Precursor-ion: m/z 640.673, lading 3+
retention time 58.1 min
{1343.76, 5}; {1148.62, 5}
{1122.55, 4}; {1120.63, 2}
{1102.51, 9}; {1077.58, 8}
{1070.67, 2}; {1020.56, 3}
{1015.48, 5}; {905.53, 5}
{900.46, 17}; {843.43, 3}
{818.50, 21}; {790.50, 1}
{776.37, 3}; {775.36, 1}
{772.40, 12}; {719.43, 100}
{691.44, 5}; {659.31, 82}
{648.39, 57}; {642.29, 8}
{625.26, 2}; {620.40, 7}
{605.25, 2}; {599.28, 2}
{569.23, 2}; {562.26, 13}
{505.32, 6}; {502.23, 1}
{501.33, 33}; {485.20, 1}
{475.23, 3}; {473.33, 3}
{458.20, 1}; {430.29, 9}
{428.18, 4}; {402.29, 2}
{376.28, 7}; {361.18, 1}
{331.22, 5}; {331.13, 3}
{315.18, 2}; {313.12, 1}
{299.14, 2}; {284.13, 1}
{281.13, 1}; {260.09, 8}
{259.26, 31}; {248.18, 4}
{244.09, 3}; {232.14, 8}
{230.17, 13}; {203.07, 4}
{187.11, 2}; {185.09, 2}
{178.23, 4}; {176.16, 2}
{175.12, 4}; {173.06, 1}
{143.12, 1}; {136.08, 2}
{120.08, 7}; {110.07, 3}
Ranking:
1) [+229.1629]-TVAFAVSDGALPSNEGR - 99%
Mods: a TMT 6/10/11-plex tag on the N-terminus
Share of listed intensity explained: 84%
Bonds covered: 16 of 16
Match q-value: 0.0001
Taxon: Bacillus subtilis
Stretches of unproven order: none
Ions assigned:
- 719.43: b5
- 659.31: y6
- 648.39: b4
- 501.33: b3
- 818.50: b6
- 900.46: y9
- 230.17: whole tag
- 562.26: y5
- 772.40: y7
- 430.29: b2
- 1102.51: y11
- 260.09: int(SDG)
- 642.29: y6-NH3
- 232.14: y2
- 1077.58: b9
- 620.40: a4
- 120.08: F immonium
- 1015.48: y10
- 691.44: a5
- 1148.62: b10
- 331.22: b1
- 905.53: b7
- 203.07: int(SD)
- 175.12: y1
- 428.18: int(PSNE)
- 331.13: int(SNE)
- 1020.56: b8
- 843.43: y8
- 244.09: int(NE)
- 475.23: y4
- 473.33: a3
- 1120.63: a10
- 299.14: int(PSN)
- 185.09: int(PS)
- 402.29: a2
- 187.11: int(VS)
- 281.13: int(PSN-H2O)
- 458.20: y4-NH3
- 173.06: int(DG)
- 790.50: a6
- 485.20: int(PSNEG)
- 361.18: y3
- 313.12: int(SNE-H2O)

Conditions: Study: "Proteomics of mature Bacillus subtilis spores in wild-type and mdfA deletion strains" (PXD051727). The sample under study is from Bacillus subtilis PY79. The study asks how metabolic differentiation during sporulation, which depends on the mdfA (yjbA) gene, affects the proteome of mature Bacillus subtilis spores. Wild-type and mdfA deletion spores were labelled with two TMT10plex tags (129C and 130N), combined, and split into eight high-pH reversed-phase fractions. Conditions of this sample: strain: PY79; material: mature spores; extract: high pH reversed-phase peptide fraction; fraction: 4. Enzyme: trypsin. Spectra from Orbitrap Fusion.